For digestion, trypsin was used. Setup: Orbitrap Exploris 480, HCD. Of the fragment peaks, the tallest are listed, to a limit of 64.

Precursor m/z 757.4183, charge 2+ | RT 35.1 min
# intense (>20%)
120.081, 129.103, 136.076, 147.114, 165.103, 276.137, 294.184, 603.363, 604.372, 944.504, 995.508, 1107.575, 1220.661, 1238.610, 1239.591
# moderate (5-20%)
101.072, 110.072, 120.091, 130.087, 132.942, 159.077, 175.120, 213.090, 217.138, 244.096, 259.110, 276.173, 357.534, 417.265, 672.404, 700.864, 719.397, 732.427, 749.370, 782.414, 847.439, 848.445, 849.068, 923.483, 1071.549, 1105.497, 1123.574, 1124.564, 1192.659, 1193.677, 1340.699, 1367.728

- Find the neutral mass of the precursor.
  In daltons, 1512.822, from (m/z − 1.00728) × 2.

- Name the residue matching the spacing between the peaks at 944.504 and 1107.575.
  A gap of 163.071 fits tyrosine (Y), residue mass 163.063.

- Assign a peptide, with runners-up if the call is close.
  LFRPFAPDYLFK
Reliability: 99%

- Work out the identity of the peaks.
  y1	147.114
y2	294.184
y6	782.414
b3	417.265
b6	732.427
b8	944.504
b9	1107.575
b10	1220.661
b11	1367.728
y1-H2O	129.103
y1-NH3	130.087
y2-H2O	276.173
a10	1192.659
imm(F)	120.081
imm(Y)	136.076

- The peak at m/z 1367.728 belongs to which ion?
  The ion b11 accounts for m/z 1367.728: the first 11 residues (LFRPFAPDYLF), charge 1+.

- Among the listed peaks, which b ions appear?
  b3, b6, b8, b9, b10 and b11.

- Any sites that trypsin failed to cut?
  Missed sites: 0.